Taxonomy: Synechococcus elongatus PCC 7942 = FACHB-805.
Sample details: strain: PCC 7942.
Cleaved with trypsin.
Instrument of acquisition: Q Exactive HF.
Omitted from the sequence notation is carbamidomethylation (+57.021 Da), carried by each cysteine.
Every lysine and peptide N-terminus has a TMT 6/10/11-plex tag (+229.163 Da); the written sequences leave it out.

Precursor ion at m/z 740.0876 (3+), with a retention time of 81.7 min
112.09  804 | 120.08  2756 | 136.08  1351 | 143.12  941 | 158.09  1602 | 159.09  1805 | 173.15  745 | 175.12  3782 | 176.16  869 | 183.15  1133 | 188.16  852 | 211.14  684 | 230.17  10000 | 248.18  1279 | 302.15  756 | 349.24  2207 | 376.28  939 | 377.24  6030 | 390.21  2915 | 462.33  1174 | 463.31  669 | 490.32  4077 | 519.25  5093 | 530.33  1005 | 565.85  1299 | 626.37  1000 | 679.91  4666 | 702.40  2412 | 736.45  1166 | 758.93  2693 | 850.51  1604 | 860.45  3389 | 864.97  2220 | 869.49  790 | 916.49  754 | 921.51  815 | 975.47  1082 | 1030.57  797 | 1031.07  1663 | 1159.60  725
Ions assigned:
y_1	175.12
y_4	390.21
y_5	519.25
y_8	860.45
y_9	975.47
y_11	1159.60
y_12++	758.93
y_14++	864.97
y_15++	921.51
b_1	377.24
b_2	490.32
b_4	702.40
b_5++	530.33
b_6++	565.85
b_8++	679.91
b_9++	736.45
b_11++	850.51
y_1-NH3	158.09
y_3-NH3	302.15
a_1	349.24
a_2	462.33
internal LP-CO	183.15
internal LP	211.14
internal PDKAID	869.49
immonium R-NH3	112.09
immonium F	120.08
cleaved tag	230.17
Peptide: FLPDKAIDLIDEAGSR 99%
Modified residues: only the fixed ones
Molecular formula: C94[13C]8H166N22[15N]2O30
Calculated monoisotopic mass: 2217.2411 Da
Precursor error: -0.0 ppm
Share of listed intensity explained: 83%
Bond coverage: 11 of 15
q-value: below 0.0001
Precursor neutral mass: 2217.241 Da
Order not shown by the fragments: P3-D4, I10-D11, A13-S15